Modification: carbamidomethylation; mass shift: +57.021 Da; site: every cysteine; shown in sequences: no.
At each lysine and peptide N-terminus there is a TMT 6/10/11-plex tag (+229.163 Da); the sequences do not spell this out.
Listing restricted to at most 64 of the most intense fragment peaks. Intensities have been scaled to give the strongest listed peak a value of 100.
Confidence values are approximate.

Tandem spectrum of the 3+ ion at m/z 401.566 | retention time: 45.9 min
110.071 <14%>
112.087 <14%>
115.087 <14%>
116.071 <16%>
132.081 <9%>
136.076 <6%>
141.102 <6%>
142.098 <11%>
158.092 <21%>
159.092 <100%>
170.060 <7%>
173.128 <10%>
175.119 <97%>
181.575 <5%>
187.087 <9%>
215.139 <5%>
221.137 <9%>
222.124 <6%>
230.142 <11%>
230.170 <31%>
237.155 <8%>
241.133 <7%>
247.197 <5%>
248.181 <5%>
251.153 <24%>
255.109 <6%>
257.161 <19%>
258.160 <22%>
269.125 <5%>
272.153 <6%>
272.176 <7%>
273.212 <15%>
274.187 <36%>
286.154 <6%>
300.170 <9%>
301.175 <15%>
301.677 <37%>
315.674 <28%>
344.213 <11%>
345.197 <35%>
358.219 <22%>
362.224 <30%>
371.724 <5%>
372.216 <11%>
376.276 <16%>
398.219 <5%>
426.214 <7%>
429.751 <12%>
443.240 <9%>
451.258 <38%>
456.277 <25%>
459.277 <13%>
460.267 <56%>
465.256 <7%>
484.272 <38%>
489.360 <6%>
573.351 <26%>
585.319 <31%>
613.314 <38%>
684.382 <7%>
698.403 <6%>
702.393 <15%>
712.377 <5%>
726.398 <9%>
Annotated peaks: 159.092 (imm W), 175.119 (y1), 460.267 (y3), 613.314 (b3-NH3), 484.272 (b2-NH3), 274.187 (y2), 345.197 (b1), 585.319 (internal-RELW), 230.170 (intact tag), 315.674 (b3^2), 573.351 (y4), 251.153 (b2^2), 158.092 (y1-NH3), 257.161 (y2-NH3), 702.393 (y5), 112.087 (imm R-NH3), 429.751 (y6^2), 372.216 (b4^2), 443.240 (y3-NH3), 726.398 (b4-NH3), 300.170 (internal-LW), 465.256 (b5^2), 684.382 (y5-H2O), 272.176 (internal-LW-CO), 222.124 (y3-NH3^2), 286.154 (internal-RE)
Sequences that fit:
1. DRELWVR (confidence 99%)
Modifications: only the fixed ones | Elemental formula: C51[13C]4H88N15[15N]O14 | Monoisotopic mass: 1201.6770 Da | Share of listed intensity explained: 60% | Cleavages seen: 6 of 6 | Organism: Mus musculus | Measured neutral mass: 1201.676 Da | Residues whose order the peaks leave open: none

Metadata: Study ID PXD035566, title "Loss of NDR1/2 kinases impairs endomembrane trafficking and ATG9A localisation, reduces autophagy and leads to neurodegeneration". Sample origin: Mus musculus. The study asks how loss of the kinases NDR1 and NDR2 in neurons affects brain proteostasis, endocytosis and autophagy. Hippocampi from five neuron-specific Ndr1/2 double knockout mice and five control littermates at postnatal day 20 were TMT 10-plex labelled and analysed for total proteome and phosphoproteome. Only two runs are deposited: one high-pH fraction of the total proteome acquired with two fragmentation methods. Peptides were produced with trypsin as the protease. Mass spectrometer Orbitrap Eclipse, fragmentation HCD.